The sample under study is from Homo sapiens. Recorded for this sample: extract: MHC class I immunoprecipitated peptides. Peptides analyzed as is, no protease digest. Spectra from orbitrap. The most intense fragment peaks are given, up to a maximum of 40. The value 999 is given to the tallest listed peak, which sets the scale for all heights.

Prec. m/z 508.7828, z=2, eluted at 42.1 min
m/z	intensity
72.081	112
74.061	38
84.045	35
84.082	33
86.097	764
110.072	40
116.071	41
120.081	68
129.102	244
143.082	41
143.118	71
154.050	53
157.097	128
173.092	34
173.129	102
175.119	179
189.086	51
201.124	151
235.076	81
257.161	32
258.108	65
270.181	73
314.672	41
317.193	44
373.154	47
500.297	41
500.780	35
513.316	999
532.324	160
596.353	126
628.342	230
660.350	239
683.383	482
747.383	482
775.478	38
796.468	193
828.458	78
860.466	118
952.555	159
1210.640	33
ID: GVISM(+15.99)PVAAR
ID confidence: firm, 99%
Modified residues: oxidation on M5
Monoisotopic mass: 1015.5485 Da
Precursor mass error: +2.6 ppm
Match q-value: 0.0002
Measured neutral mass: 1015.551 Da
Order taken from the database: G1-V2, P6-V7
Fragment assignments: 513.316 (y(5)); 86.097 (Imm-L/I); 683.383 (y(7)-CH4SO); 747.383 (y(7)); 129.102 (a(2)); 660.350 (y(6)); 796.468 (y(8)-CH4SO); 175.119 (y(1)); 201.124 (int(IS)); 157.097 (b(2)); 596.353 (y(6)-CH4SO); 860.466 (y(8)); 72.081 (Imm-V); 173.129 (int(IS-CO)); 235.076 (int(SM(+15.99))); 270.181 (b(3)); 317.193 (y(3)); 143.082 (int(AA)); 257.161 (y(5) 2+)